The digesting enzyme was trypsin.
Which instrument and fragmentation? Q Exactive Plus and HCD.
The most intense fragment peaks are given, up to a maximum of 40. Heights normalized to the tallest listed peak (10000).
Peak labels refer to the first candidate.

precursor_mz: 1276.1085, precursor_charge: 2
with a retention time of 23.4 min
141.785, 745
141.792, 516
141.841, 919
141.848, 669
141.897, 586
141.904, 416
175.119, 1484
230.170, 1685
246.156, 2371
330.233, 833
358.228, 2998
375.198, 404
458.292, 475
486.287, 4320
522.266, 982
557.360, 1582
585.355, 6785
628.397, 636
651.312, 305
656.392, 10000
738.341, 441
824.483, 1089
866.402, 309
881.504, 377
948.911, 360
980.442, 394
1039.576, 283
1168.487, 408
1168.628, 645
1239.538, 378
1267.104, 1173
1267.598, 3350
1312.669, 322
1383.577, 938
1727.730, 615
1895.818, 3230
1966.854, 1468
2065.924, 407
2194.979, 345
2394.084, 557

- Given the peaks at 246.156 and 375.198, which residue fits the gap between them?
  With a residue mass of 129.043, glutamate (E) matches the gap of 129.042.

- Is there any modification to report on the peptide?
  Yes. To report: a TMT 6/10/11-plex tag on the N-terminus.

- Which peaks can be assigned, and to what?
  y1 = 175.119, whole tag = 230.170, y2 = 246.156, a1 = 330.233, b1 = 358.228, y3 = 375.198, a2 = 458.292, b2 = 486.287, y4 = 522.266, a3 = 557.360, b3 = 585.355, a4 = 628.397, y5 = 651.312, b4 = 656.392, y6 = 738.341, b6 = 824.483, y7 = 866.402, b7 = 881.504, y8 = 980.442, b9 = 1039.576, y11 = 1239.538, precursor-H2O++ = 1267.104, precursor-NH3++ = 1267.598, b12 = 1312.669, y17 = 1727.730, y19 = 1895.818, y20 = 1966.854, y21 = 2065.924

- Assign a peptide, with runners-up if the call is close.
  [TMT6plex]-QQVAPAGGTEGSAGMNQSEFEAR
ID confidence: firm
Also possible: nothing close